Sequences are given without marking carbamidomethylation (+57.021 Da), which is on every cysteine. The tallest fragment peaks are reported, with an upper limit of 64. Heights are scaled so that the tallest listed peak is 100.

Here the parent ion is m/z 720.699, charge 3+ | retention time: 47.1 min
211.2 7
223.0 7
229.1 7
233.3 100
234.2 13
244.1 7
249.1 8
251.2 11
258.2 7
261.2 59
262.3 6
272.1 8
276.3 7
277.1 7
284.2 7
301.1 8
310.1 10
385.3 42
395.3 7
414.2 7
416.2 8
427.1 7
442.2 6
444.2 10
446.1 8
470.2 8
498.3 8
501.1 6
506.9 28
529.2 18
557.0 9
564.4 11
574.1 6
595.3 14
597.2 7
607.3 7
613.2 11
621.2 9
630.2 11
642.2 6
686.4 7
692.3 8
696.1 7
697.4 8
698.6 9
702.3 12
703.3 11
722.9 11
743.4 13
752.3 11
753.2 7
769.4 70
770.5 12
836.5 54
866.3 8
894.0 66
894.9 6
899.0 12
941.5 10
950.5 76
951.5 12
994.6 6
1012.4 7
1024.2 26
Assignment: IFIDGENIMDQDPVELRR, very high, 99%
PTMs: none
Chemical formula: C93H150N26O31S
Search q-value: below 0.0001
Order not fixed by the main ion series: G5-E6, I8-M9, Q11-D12, P13-E15, L16-R18
Labelled peaks: a2 = 233.3, b2 = 261.2, y6++ = 385.3, y3 = 444.2, y8++ = 506.9, y9++ = 564.4, y10++ or b11-H2O++ = 630.2, y11++ = 686.4, y12++ = 743.4, y6 = 769.4, y6 isotope = 770.5, y14++ = 836.5, y15++ = 894.0, y16-H2O++ = 941.5, y16++ = 950.5, y8-H2O = 994.6, y17++ = 1024.2

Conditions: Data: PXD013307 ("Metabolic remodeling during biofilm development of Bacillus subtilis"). Sample origin: Bacillus subtilis subsp. subtilis NCIB 3610 = ATCC 6051 = DSM 10. Conditions of this sample: strain: NCIB 3610; material: pellicle biofilm cells; time: 28 h. Cleaved with trypsin. Precursors were fragmented using HCD. MS2 resolution: low (0.5 m/z tolerance).